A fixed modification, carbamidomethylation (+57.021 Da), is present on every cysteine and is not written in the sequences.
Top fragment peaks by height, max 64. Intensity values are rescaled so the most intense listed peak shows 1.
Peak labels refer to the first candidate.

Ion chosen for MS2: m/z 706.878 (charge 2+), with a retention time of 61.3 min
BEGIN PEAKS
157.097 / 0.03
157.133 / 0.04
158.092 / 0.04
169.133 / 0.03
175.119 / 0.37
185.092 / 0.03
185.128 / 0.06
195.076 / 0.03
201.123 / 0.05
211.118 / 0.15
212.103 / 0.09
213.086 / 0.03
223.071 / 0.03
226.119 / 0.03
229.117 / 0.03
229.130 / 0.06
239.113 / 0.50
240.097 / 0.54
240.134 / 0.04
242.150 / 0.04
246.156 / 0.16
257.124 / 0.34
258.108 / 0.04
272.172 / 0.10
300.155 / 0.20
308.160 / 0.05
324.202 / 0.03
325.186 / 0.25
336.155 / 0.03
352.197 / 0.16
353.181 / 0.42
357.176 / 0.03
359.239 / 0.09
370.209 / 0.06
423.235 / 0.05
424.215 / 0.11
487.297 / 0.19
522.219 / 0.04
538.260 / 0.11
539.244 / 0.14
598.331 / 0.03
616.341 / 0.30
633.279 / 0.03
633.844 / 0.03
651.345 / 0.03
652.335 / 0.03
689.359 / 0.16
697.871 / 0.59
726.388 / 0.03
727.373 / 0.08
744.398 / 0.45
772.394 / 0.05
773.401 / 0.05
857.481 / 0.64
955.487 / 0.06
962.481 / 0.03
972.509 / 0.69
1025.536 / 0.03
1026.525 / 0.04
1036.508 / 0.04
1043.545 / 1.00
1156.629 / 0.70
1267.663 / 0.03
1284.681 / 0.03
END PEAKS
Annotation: 175.119 [y1 +R] | 246.156 [y2 +A] | 359.239 [y3 +I] | 487.297 [y4 +Q] | 616.341 [y5 +E] | 744.398 [y6 +Q] | 857.481 [y7 +L] | 972.509 [y8 +D] | 1043.545 [y9 +A] | 1156.629 [y10 +I] | 1284.681 [y11 +Q] | 257.124 [b2 +QQ] | 370.209 [b3 +I] | 158.092 [y1-NH3] | 598.331 [y5-H2O] | 726.388 [y6-H2O] | 727.373 [y6-NH3] | 955.487 [y8-NH3] | 1025.536 [y9-H2O] | 1026.525 [y9-NH3] | 1267.663 [y11-NH3] | 633.844 [y11-H2O++] | 239.113 [b2-H2O] | 240.097 [b2-NH3] | 352.197 [b3-H2O] | 353.181 [b3-NH3] | 423.235 [b4-H2O] | 424.215 [b4-NH3] | 538.260 [b5-H2O] | 539.244 [b5-NH3] | 651.345 [b6-H2O] | 652.335 [b6-NH3] | 1036.508 [b9-H2O] | 229.130 [a2] | 697.871 [precursor-H2O++] | 157.133 [internal IA-CO] | 185.128 [internal IA] | 201.123 [internal DL-CO] | 229.117 [internal DL] | 242.150 [internal QI] | 258.108 [internal QE] | 300.155 [internal IAD] | 357.176 [internal DLQ]
Leading candidate: QQIADLQEQIAR, 0.99
PTMs: none
Chemical formula: C59H101N19O21
Cleavages seen: 11 of 11
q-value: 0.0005
Protein match: Non-muscle myosin II heavy chain (Q8SWQ7)
Location: 1407-1418

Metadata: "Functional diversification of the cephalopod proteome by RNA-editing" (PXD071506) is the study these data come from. Organisms in this study: Homo sapiens and Doryteuthis pealeii. Enzyme: trypsin. The instrument was Orbitrap Exploris 480, and the fragmentation method was HCD.